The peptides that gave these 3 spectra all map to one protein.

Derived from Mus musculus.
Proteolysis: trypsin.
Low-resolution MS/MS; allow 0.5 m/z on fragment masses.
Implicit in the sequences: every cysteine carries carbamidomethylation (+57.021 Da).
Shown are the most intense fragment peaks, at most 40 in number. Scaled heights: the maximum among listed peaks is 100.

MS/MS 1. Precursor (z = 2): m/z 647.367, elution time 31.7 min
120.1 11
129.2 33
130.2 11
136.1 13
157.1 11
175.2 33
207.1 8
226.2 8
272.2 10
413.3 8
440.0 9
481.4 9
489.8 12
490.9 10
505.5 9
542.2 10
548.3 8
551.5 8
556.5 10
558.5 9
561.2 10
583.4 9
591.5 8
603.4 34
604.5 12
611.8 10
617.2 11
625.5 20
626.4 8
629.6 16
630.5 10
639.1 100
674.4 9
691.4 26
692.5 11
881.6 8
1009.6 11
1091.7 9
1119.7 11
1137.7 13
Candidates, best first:
1. RQKYDITTLR 0.99
Identified fragments:
- a1, 129.2
- imm(Y), 136.1
- y1-H2O, 157.1
- y1, 175.2
- b3, 413.3
- y8++, 505.5
- a4, 548.3
- b9-H2O++, 551.5
- y5, 603.4
- y5 13C, 604.5
- b5-NH3, 674.4
- b5, 691.4
- b5 13C, 692.5
- y7, 881.6
- y8, 1009.6
- a9, 1091.7
- b9, 1119.7
- y9, 1137.7

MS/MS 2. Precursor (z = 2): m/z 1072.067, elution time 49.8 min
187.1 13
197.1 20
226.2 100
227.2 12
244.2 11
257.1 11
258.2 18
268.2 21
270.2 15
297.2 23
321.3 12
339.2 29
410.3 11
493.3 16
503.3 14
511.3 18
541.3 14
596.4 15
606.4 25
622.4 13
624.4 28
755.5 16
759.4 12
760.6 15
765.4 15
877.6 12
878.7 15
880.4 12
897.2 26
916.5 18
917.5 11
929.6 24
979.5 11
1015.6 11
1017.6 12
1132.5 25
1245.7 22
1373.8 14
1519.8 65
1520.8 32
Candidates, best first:
1. LTAPKIPEGEKVDFDDIQK 0.99
Identified fragments:
- a2, 187.1
- b2-H2O, 197.1
- y2-H2O, 257.1
- a3 or y2-NH3, 258.2
- b3-H2O, 268.2
- b5-H2O, 493.3
- y4, 503.3
- b5, 511.3
- a6, 596.4
- b6-H2O, 606.4
- b6, 624.4
- y13++, 760.6
- y6, 765.4
- b16++, 878.7
- y7, 880.4
- y16++, 929.6
- y8, 979.5
- y18++, 1015.6
- b12-H2O, 1245.7
- y13, 1519.8
- y13 13C, 1520.8

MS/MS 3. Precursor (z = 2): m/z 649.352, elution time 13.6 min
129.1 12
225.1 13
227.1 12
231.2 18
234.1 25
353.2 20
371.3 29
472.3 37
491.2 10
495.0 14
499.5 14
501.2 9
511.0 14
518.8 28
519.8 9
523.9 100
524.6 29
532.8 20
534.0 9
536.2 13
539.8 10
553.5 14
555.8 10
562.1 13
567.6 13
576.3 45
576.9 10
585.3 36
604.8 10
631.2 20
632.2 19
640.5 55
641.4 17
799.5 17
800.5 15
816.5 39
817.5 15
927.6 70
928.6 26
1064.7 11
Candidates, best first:
1. SRIDQAQKHSK 0.99
Identified fragments:
- b2-NH3, 227.1
- y2, 234.1
- y3-H2O, 353.2
- y3, 371.3
- b4, 472.3
- y4, 499.5
- b9++, 532.8
- b10++, 576.3
- p-H2O++, 640.5
- b7, 799.5
- b8, 927.6
- b8 13C, 928.6
- b9, 1064.7

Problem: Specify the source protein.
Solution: Troponin T, fast skeletal muscle (Tnnt3, Q9QZ47).

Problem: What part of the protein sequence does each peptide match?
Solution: LTAPKIPEGEKVDFDDIQK (57-75), RQKYDITTLR (237-246), SRIDQAQKHSK (247-257).

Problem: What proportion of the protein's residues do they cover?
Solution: Residue count: 40 covered of 272 total (15%).